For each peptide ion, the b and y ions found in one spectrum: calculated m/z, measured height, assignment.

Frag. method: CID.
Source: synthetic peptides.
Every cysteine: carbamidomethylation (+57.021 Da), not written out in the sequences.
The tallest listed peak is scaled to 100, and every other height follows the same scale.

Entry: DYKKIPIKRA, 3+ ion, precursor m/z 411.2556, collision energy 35
- [268.147,1] = b4²⁺
- [324.689,2] = b5²⁺
- [349.240,12] = y6²⁺
- [373.216,100] = b6²⁺
- [413.287,16] = y7²⁺
- [477.335,63] = y8²⁺
- [487.335,9] = y4
- [535.287,3] = b4
- [558.866,2] = y9²⁺
- [584.388,31] = y5
- [648.372,5] = b5
- [697.472,4] = y6
- [825.567,2] = y7

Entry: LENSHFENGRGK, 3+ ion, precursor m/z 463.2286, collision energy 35
- [243.134,10] = b2
- [266.154,2] = y5²⁺
- [404.209,3] = y7²⁺
- [429.193,1] = b7²⁺
- [472.738,6] = y8²⁺
- [516.255,8] = y9²⁺
- [531.300,3] = y5
- [573.276,100] = y10²⁺
- [581.268,1] = b5
- [637.797,37] = y11²⁺
- [660.342,1] = y6
- [807.411,1] = y7

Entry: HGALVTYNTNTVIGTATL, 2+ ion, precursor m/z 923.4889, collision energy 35
- [304.187,2] = y3
- [379.209,4] = b4
- [462.256,20] = y5
- [478.277,11] = b5
- [575.340,32] = y6
- [579.325,4] = b6
- [586.788,5] = b11²⁺
- [636.323,11] = b12²⁺
- [674.408,5] = y7
- [692.865,21] = b13²⁺
- [721.375,11] = b14²⁺
- [742.388,21] = b7
- [771.899,18] = b15²⁺
- [775.456,11] = y8
- [807.418,34] = b16²⁺
- [856.431,16] = b8
- [857.942,100] = b17²⁺
- [889.499,11] = y9
- [957.479,7] = b9
- [990.547,4] = y10
- [1071.522,11] = b10
- [1104.589,9] = y11
- [1172.569,11] = b11
- [1267.653,5] = y12
- [1271.638,73] = b12
- [1368.701,12] = y13
- [1384.722,89] = b13
- [1441.743,7] = b14
- [1467.769,2] = y14
- [1542.791,9] = b15
- [1613.828,4] = b16

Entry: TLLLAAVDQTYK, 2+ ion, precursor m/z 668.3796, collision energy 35
- [215.139,13] = b2
- [310.176,15] = y2
- [328.223,34] = b3
- [411.224,19] = y3
- [412.711,2] = y7²⁺
- [441.307,25] = b4
- [504.772,2] = y9²⁺
- [512.344,37] = b5
- [539.282,18] = y4
- [561.314,29] = y10²⁺
- [583.381,39] = b6
- [654.309,75] = y5
- [682.450,33] = b7
- [753.378,69] = y6
- [797.477,15] = b8
- [824.415,100] = y7
- [895.452,94] = y8
- [925.535,16] = b9
- [1008.536,47] = y9
- [1026.583,18] = b10
- [1121.620,34] = y10
- [1189.646,11] = b11